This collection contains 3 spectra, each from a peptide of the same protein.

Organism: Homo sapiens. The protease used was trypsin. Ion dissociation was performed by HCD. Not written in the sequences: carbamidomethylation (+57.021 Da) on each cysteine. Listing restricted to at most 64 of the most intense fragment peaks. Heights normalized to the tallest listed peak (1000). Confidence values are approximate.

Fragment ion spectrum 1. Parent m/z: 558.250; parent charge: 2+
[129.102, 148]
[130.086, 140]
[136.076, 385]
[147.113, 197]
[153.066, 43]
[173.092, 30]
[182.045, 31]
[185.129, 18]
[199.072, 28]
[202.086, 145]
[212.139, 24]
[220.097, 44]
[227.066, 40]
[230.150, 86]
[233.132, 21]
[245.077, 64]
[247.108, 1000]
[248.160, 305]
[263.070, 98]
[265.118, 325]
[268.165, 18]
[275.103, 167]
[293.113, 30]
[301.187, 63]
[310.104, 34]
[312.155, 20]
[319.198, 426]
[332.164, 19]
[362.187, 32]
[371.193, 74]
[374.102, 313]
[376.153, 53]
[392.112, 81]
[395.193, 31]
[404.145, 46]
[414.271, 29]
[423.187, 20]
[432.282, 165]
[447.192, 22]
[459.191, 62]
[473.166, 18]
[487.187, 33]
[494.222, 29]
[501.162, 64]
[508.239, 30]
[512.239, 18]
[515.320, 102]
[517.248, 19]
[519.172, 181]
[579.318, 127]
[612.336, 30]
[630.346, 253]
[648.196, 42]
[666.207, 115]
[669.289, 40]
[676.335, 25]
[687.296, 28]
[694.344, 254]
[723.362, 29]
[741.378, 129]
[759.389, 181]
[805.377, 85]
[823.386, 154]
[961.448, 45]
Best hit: EYEDM(+15.99)IATK
Assignment confidence: 0.99
Close rivals: none close
Interpreted peaks:
| m/z | ion |
|---|---|
| 147.113 | y1 |
| 248.160 | y2 |
| 319.198 | y3 |
| 432.282 | y4 |
| 579.318 | y5 |
| 694.344 | y6 |
| 823.386 | y7 |
| 293.113 | b2 |
| 129.102 | y1-H2O |
| 130.086 | y1-NH3 |
| 230.150 | y2-H2O |
| 301.187 | y3-H2O |
| 414.271 | y4-H2O |
| 515.320 | y5-CH4SO |
| 630.346 | y6-CH4SO |
| 676.335 | y6-H2O |
| 759.389 | y7-CH4SO |
| 805.377 | y7-H2O |
| 275.103 | b2-H2O |
| 404.145 | b3-H2O |
| 519.172 | b4-H2O |
| 666.207 | b5-H2O |
| 265.118 | a2 |
| 173.092 | internal-AT |
| 185.129 | internal-IA |
| 227.066 | internal-ED-H2O |
| 245.077 | internal-ED |
| 263.070 | internal-DM(+15.99) |
| 332.164 | internal-M(+15.99)IA |
| 374.102 | internal-EDM(+15.99)-H2O |
| 376.153 | internal-DM(+15.99)I |
| 392.112 | internal-EDM(+15.99) |
| 447.192 | internal-DM(+15.99)IA |
| 136.076 | immonium Y |

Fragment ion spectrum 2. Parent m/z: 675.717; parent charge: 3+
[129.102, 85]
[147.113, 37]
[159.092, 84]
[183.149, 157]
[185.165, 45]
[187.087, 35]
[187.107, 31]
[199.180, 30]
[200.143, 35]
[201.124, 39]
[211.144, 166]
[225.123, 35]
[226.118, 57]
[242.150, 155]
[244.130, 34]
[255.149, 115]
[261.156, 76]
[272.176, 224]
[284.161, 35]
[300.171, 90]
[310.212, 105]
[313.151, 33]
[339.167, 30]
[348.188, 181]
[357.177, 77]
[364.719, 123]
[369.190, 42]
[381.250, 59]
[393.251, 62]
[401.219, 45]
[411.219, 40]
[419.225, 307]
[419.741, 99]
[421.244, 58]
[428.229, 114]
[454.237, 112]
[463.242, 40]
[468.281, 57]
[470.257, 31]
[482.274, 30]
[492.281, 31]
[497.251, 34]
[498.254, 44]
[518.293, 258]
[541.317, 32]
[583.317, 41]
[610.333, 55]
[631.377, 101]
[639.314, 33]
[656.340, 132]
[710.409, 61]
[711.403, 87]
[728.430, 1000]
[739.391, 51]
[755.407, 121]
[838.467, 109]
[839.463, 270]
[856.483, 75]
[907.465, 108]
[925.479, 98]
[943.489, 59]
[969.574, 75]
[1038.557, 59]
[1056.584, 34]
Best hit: WIQIDVTSLLQPLVASNK
Assignment confidence: 0.99
Close rivals: none close
Interpreted peaks:
| m/z | ion |
|---|---|
| 147.113 | y1 |
| 261.156 | y2 |
| 348.188 | y3 |
| 419.225 | y4 |
| 518.293 | y5 |
| 631.377 | y6 |
| 728.430 | y7 |
| 364.719 | y7 2+ |
| 856.483 | y8 |
| 969.574 | y9 |
| 300.171 | b2 |
| 428.229 | b3 |
| 541.317 | b4 |
| 656.340 | b5 |
| 755.407 | b6 |
| 943.489 | b8 |
| 129.102 | y1-H2O |
| 244.130 | y2-NH3 |
| 711.403 | y7-NH3 |
| 839.463 | y8-NH3 |
| 419.741 | y8-H2O 2+ |
| 639.314 | b5-NH3 |
| 925.479 | b8-H2O |
| 1038.557 | b9-H2O |
| 272.176 | a2 |
| 183.149 | internal-PL-CO |
| 201.124 | internal-VT |
| 211.144 | internal-PL |
| 226.118 | internal-QP |
| 242.150 | internal-IQ |
| 310.212 | internal-PLV |
| 357.177 | internal-QID |
| 381.250 | internal-PLVA |
| 468.281 | internal-PLVAS |
| 470.257 | internal-IQID |
| 159.092 | immonium W |

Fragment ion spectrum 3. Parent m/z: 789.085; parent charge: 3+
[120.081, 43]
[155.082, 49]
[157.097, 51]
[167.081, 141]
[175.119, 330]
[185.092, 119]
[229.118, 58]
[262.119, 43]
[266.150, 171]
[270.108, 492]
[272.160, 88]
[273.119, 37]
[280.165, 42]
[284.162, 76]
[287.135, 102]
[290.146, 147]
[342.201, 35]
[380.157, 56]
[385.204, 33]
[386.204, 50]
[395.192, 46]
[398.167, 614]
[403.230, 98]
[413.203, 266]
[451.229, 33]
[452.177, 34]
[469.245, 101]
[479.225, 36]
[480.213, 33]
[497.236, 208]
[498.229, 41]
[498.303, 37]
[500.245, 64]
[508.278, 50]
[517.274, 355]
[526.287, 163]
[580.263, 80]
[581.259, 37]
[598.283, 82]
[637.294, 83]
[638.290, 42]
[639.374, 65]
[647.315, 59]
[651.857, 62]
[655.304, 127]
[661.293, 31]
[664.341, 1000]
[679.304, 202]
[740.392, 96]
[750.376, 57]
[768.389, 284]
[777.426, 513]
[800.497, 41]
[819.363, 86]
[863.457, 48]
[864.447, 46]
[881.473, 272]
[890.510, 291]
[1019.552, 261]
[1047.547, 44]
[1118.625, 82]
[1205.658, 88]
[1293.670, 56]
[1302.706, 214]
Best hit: (-17.03)-QAPGDQVTGILPSVELLFNLDR
Assignment confidence: 0.99
Close rivals: none close
Interpreted peaks:
| m/z | ion |
|---|---|
| 175.119 | y1 |
| 290.146 | y2 |
| 403.230 | y3 |
| 517.274 | y4 |
| 664.341 | y5 |
| 777.426 | y6 |
| 890.510 | y7 |
| 1019.552 | y8 |
| 1118.625 | y9 |
| 1205.658 | y10 |
| 1302.706 | y11 |
| 651.857 | y11 2+ |
| 452.177 | b5 |
| 679.304 | b7 |
| 273.119 | y2-NH3 |
| 386.204 | y3-NH3 |
| 500.245 | y4-NH3 |
| 647.315 | y5-NH3 |
| 262.119 | b3-H2O |
| 661.293 | b7-H2O |
| 819.363 | b9-H2O |
| 155.082 | a2 |
| 157.097 | internal-PS-CO |
| 167.081 | internal-PS-H2O |
| 185.092 | internal-PS |
| 229.118 | internal-VE |
| 266.150 | internal-PSV-H2O |
| 270.108 | internal-PGD |
| 272.160 | internal-TGI |
| 284.162 | internal-PSV |
| 342.201 | internal-VEL |
| 398.167 | internal-PGDQ |
| 413.203 | internal-PSVE |
| 497.236 | internal-PGDQV |
| 526.287 | internal-PSVEL |
| 598.283 | internal-PGDQVT |
| 639.374 | internal-PSVELL |
| 120.081 | immonium F |

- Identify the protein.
  Growth/differentiation factor 9 (GDF9, O60383).

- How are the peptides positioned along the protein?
  QAPGDQVTGILPSVELLFNLDR (125-146), WIQIDVTSLLQPLVASNK (211-228), EYEDMIATK (442-450).

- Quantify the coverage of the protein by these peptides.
  49 of 454 residues; coverage 11%.